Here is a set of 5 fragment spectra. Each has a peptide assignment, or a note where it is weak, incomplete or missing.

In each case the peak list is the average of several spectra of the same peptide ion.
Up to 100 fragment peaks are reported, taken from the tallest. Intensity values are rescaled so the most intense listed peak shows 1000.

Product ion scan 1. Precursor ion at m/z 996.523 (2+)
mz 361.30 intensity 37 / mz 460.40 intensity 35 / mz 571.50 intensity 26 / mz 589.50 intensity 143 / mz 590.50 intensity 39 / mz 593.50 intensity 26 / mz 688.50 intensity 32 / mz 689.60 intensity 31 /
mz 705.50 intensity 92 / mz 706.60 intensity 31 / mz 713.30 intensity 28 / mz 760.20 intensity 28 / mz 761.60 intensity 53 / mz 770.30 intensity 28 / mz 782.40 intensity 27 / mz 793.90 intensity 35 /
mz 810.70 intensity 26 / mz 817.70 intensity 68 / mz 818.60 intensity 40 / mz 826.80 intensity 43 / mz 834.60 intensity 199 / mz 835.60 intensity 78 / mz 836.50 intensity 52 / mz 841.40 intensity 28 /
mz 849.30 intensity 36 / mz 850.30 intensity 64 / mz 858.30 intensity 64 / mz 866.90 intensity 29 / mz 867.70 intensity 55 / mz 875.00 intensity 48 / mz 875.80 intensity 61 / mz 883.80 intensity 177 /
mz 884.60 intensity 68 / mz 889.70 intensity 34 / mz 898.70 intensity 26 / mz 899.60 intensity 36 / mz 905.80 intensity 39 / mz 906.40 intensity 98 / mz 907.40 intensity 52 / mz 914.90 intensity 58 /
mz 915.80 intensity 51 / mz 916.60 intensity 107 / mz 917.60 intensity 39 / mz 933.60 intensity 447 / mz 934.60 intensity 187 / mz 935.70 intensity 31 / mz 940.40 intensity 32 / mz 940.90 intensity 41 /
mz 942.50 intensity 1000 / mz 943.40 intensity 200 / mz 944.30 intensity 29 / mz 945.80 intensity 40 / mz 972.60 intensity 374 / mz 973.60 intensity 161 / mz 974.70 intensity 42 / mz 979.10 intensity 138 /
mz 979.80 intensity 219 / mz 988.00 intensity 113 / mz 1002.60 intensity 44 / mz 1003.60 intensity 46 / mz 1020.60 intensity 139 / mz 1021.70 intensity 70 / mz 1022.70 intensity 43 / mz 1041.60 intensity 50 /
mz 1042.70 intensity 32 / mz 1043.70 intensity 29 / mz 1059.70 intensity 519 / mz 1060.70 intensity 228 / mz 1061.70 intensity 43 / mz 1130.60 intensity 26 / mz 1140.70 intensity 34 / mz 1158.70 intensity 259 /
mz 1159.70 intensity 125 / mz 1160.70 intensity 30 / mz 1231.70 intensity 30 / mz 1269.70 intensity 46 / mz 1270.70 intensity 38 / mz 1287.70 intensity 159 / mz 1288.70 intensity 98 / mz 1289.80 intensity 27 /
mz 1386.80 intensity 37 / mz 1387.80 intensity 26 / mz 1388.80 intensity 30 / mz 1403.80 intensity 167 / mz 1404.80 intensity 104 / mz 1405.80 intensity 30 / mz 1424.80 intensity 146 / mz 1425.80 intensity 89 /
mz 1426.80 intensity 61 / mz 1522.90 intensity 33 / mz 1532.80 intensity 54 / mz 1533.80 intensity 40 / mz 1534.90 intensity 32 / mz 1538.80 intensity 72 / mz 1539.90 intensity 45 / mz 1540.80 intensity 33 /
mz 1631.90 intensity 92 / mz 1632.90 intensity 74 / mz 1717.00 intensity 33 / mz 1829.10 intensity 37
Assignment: ILNLNHEVSPNGDEVTLK
Posterior probability: 99%
Competing matches: none close
Identified fragments:
1059.70 y10
933.60 b8
972.60 y9
1158.70 y11
1060.70 y10 isotope
834.60 b7
934.60 b8 isotope
883.80 y16++
1403.80 b13
973.60 y9 isotope
1287.70 y12
1424.80 y13
589.50 y5
1020.60 b9
1159.70 y11 isotope
916.60 b8-NH3
1404.80 b13 isotope
705.50 b6
1631.90 b15
1425.80 y13 isotope
835.60 b7 isotope
1632.90 b15 isotope
1538.80 y14
1021.70 b9 isotope
1532.80 b14
1041.60 y10-H2O
1003.60 b9-NH3
1269.70 y12-H2O
1539.90 y14 isotope
1002.60 b9-H2O
1533.80 b14 isotope
917.60 b8-NH3 isotope
590.50 y5 isotope
361.30 y3
1386.80 b13-NH3
460.40 y4
1140.70 y11-H2O
1042.70 y10-H2O isotope
688.50 b6-NH3
706.60 b6 isotope
1231.70 b11
1387.80 b13-NH3 isotope

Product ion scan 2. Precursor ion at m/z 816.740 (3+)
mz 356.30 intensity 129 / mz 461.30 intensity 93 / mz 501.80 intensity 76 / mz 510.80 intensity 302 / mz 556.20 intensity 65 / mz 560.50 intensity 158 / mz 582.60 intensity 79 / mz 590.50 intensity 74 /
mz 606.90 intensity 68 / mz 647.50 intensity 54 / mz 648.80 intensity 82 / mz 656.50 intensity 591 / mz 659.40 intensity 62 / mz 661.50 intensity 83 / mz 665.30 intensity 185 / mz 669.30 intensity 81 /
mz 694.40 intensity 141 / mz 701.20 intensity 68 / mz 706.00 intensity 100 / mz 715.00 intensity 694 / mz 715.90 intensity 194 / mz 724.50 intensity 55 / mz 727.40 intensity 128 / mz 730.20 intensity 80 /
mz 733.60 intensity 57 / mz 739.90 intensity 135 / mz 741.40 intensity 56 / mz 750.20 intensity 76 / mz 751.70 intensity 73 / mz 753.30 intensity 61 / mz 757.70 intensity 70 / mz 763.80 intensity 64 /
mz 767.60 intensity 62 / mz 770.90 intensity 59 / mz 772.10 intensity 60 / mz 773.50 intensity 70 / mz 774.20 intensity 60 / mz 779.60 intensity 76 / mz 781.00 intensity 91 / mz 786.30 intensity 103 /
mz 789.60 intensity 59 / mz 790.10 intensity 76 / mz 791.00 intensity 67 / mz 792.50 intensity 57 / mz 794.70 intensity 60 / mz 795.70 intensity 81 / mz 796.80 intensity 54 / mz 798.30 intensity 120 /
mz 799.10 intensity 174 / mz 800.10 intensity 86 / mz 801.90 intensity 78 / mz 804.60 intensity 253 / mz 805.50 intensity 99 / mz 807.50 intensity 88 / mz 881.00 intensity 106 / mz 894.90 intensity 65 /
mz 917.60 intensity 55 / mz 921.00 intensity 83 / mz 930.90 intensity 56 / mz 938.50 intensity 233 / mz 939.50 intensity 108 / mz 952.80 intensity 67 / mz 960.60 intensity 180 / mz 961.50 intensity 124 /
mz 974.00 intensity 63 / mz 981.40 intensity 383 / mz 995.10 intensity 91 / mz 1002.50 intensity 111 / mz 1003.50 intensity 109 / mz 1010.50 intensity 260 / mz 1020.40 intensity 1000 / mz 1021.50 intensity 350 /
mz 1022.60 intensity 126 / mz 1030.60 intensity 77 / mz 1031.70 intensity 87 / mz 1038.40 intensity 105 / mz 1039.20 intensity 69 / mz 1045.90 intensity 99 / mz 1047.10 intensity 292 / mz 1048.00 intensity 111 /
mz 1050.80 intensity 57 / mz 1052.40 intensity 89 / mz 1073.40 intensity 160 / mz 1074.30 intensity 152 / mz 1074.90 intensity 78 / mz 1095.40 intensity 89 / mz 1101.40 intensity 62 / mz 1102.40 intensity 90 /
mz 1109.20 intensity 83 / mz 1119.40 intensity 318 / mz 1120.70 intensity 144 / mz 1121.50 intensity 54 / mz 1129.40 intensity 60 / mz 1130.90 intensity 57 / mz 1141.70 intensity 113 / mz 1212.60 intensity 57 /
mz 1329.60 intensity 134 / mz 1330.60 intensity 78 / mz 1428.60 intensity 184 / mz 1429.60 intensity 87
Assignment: NLQPDTPYTVTVVPVYAEGDGGR
Posterior probability: 90%
Competing matches: none close
Identified fragments:
1020.40 y10
715.00 b13++
656.50 b12-H2O++
1021.50 y10 isotope
1119.40 y11
510.80 y10++
1047.10 y20++
665.30 b12++
1428.60 b13
560.50 y11++
1329.60 b12
356.30 b3
1002.50 y10-H2O or a9
706.00 b13-H2O++
461.30 y5
1429.60 b13 isotope
921.00 b17-H2O++
1109.20 b21++
669.30 b6
1330.60 b12 isotope
1030.60 b9
1129.40 b10

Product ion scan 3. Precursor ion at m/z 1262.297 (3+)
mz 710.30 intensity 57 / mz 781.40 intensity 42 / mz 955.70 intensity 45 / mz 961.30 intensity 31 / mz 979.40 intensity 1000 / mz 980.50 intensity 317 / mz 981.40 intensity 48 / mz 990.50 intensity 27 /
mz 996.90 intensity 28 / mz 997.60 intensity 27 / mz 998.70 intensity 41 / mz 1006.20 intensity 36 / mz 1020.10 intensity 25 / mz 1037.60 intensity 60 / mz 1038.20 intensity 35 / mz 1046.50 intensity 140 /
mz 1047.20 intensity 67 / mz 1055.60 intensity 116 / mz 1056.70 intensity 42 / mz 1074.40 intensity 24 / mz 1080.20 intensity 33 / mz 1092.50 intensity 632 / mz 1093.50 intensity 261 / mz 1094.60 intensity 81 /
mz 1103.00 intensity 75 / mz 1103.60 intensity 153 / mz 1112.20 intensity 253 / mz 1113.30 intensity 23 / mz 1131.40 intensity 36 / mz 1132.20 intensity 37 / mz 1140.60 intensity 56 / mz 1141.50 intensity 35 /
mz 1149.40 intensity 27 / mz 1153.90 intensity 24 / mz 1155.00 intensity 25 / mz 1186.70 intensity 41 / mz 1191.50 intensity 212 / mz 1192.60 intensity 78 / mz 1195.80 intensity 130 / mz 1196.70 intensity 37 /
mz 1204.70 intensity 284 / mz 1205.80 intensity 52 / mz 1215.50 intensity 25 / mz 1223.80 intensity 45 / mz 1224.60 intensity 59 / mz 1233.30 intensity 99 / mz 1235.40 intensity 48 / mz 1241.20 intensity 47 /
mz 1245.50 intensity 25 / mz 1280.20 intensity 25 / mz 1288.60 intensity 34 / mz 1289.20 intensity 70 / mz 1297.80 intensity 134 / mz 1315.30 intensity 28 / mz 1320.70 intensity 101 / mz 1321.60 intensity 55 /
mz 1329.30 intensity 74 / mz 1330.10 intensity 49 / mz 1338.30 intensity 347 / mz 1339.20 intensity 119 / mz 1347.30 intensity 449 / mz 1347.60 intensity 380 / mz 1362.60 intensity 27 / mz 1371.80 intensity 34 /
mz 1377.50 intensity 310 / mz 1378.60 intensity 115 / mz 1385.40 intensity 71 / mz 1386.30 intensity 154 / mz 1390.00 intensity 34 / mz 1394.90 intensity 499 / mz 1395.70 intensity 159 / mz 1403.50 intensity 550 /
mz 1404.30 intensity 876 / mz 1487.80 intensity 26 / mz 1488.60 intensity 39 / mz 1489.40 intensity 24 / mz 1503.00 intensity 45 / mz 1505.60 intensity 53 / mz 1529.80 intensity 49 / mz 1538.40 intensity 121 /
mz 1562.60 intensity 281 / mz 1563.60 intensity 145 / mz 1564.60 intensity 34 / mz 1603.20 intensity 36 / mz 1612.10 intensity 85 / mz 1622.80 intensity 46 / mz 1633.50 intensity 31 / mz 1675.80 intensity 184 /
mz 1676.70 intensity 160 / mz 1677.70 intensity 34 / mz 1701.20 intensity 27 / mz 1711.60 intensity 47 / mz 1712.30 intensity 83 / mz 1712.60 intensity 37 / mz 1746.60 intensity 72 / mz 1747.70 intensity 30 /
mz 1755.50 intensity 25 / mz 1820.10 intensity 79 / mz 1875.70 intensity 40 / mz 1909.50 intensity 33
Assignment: LGTIRPSSSVMNM(ox)NEIYTVLGQGEVLPTAFEASEK
Posterior probability: 55%
Competing matches: LGTIRPSSSVM(ox)NMNEIYTVLGQGEVLPTAFEASEK, probability 45%
The site of the modification is ambiguous.
Identified fragments (best match):
979.40 y9
1092.50 y10
1403.50 b26++
1394.90 b26-H2O++
1347.30 b25++
1338.30 b25-H2O++
980.50 y9 isotope
1377.50 y13
1204.70 b22++
1562.60 y15
1093.50 y10 isotope
1112.20 b20++
1191.50 y11
1675.80 y16
1676.70 y16 isotope
1563.60 y15 isotope
1046.50 b19-H2O++
1297.80 b24++
1195.80 b22-H2O++
1538.40 b29++
1055.60 b19++
1378.60 y13 isotope
1320.70 y12
1233.30 b23++
1612.10 b30++
1712.30 b32++
1192.60 y11 isotope
710.30 y6
1140.60 b21++
1321.60 y12 isotope
1505.60 y14
1622.80 y30++
781.40 y7
1488.60 y14-NH3
1020.10 y19++
1489.40 y14-NH3 isotope

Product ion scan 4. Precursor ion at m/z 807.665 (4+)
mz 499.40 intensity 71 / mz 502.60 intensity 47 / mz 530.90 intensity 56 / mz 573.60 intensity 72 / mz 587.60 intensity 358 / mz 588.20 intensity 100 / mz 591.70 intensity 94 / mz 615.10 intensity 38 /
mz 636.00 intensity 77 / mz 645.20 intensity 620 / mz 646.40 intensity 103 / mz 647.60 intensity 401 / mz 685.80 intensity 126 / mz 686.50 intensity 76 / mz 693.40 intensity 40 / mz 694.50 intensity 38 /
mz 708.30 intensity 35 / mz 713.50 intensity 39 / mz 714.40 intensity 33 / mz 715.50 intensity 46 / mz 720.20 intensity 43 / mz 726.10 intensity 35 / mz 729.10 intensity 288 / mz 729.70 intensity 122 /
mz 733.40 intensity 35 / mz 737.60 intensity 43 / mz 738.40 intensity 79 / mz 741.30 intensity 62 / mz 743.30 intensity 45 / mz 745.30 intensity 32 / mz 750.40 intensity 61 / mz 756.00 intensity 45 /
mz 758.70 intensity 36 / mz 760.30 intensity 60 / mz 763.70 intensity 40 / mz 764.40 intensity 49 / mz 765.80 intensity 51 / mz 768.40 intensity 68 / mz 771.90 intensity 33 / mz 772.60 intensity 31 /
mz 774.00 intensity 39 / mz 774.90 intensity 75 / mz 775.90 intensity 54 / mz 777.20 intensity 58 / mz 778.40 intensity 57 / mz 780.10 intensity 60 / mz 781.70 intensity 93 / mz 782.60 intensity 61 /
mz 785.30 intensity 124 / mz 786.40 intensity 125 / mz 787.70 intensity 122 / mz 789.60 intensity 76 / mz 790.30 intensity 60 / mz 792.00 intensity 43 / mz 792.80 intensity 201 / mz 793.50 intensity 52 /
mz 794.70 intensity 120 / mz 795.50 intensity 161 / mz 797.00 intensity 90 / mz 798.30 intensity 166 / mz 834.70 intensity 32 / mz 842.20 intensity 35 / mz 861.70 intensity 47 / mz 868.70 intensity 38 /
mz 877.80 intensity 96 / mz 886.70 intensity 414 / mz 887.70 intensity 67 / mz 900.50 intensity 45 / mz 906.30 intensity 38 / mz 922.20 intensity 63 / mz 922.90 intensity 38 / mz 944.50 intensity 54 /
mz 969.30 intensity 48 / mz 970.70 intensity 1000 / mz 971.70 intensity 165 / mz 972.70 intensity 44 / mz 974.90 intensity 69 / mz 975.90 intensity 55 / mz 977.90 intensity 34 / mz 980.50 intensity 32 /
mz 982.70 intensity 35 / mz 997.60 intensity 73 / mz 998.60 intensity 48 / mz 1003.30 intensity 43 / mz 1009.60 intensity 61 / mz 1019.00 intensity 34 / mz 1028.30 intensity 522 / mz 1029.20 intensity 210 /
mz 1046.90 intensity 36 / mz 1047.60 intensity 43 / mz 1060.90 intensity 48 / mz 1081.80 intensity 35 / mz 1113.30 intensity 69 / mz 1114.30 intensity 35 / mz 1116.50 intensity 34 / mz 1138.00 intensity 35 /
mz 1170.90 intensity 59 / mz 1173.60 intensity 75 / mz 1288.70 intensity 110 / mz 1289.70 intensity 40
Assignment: KPAHVILEDGIDPAPLSGGSFEPVSPEFHGK
Posterior probability: 99%
Competing matches: none close
Identified fragments:
970.70 y19++
645.20 b12++
1028.30 y20++
886.70 y17++
647.60 y19+++
587.60 b11++
729.10 b14++
685.80 y20+++
1288.70 b12
591.70 y17+++
781.70 y15++
1173.60 b11
997.60 y9
998.60 y9 isotope
900.50 y8
1289.70 b12 isotope

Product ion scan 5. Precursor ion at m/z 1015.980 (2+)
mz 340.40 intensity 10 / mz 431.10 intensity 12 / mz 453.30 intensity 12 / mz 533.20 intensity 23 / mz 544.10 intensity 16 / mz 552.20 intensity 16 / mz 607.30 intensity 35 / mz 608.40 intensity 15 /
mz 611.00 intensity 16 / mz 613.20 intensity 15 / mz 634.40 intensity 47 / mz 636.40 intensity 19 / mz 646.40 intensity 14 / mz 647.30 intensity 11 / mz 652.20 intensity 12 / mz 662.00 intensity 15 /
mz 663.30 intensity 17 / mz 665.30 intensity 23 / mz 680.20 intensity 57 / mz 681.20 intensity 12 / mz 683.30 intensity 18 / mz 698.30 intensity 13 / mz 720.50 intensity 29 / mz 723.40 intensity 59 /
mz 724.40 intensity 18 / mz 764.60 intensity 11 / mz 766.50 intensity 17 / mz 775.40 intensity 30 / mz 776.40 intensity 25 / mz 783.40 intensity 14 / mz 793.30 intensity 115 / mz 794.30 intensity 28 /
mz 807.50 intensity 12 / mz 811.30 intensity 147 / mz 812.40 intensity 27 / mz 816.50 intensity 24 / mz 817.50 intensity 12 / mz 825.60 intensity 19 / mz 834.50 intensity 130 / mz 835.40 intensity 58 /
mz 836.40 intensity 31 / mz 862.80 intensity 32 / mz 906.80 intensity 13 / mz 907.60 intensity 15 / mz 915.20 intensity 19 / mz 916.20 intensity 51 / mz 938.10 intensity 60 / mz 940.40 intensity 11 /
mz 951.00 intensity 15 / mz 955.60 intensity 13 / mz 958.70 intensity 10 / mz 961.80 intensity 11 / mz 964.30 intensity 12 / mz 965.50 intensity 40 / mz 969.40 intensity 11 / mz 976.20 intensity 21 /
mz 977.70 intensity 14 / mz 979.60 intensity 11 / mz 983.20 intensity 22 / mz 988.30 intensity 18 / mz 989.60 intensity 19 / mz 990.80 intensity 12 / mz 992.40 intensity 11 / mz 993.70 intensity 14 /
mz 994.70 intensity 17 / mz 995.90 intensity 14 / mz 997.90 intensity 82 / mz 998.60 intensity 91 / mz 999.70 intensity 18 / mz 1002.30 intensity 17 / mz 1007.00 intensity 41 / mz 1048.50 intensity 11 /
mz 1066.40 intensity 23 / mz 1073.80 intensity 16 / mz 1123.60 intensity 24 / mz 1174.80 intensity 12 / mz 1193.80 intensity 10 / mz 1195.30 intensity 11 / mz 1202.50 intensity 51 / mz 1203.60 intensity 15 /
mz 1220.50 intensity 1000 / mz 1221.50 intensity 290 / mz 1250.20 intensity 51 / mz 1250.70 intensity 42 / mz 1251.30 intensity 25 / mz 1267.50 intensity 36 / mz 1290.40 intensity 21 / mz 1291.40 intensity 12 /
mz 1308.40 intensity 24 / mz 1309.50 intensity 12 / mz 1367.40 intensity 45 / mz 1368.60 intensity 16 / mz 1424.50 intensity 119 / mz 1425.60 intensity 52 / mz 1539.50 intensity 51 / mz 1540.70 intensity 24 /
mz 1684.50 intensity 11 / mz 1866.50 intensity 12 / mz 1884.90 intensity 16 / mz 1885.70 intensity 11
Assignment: LSYQDGFPGTEISCWTVK
Posterior probability: 99%
Competing matches: none close
Identified fragments:
1220.50 y11
1221.50 y11 isotope
811.30 b7
834.50 y15++
1424.50 y13
793.30 b7-H2O
723.40 y6
1425.60 y13 isotope
916.20 y16++
1202.50 y11-H2O
1539.50 y14
1007.00 p-H2O++
607.30 b5
812.40 b7 isotope
1123.60 y10
1540.70 y14 isotope
1308.40 b12
533.20 y4
1290.40 b12-H2O
724.40 y6 isotope
608.40 b5 isotope
1291.40 b12-H2O isotope
1309.50 b12 isotope

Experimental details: The biological material was derived from Rattus norvegicus. Fragmentation was carried out by CID. MS2 resolution: low (0.5 m/z tolerance).